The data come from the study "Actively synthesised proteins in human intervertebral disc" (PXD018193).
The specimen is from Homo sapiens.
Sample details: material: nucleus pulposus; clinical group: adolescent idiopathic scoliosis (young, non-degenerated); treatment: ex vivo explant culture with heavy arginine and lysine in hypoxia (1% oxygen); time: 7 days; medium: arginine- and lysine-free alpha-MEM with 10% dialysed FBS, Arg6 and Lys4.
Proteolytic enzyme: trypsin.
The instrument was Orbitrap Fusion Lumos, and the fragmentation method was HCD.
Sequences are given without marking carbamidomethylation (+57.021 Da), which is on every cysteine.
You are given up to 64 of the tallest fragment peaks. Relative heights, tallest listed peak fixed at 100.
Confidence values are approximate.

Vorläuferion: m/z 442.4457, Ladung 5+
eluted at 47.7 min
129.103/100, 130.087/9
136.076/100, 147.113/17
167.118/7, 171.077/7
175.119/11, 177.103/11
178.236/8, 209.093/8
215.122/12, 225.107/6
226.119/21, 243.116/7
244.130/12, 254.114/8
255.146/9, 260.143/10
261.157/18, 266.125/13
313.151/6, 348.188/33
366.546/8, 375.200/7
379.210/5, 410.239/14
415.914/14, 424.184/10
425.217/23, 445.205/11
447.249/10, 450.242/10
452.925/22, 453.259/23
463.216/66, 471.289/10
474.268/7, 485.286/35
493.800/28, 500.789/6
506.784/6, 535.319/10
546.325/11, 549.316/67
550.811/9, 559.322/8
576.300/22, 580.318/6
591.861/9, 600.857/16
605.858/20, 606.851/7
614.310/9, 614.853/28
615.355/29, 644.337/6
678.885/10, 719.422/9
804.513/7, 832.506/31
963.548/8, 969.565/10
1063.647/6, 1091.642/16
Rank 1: KMPPRVPTAIHQLYLDSNK
ID confidence: 99%
Calculated mass: 2207.1885 Da; Explained intensity: 52%; Cleavages seen: 9 of 18; Source protein: Prolargin (PRELP, P51888); Location: 235-253; Taxon: Homo sapiens; Residues whose order the peaks leave open: K1-M2, P3-I10, L13-Y14
Fragment matches:
mz,ion
129.103,y1-H2O
130.087,y1-NH3
136.076,imm Y
147.113,y1
243.116,b2-NH3
244.130,y2-NH3
260.143,b2
261.157,y2
348.188,y3
379.210,int(IHQ)
410.239,b11^3
445.205,y4-H2O
452.925,b12^3
453.259,b12^3 13C
463.216,y4
546.325,b10^2
576.300,y5
614.853,b11^2
615.355,b11^2 13C
678.885,b12^2
1063.647,a10
1091.642,b10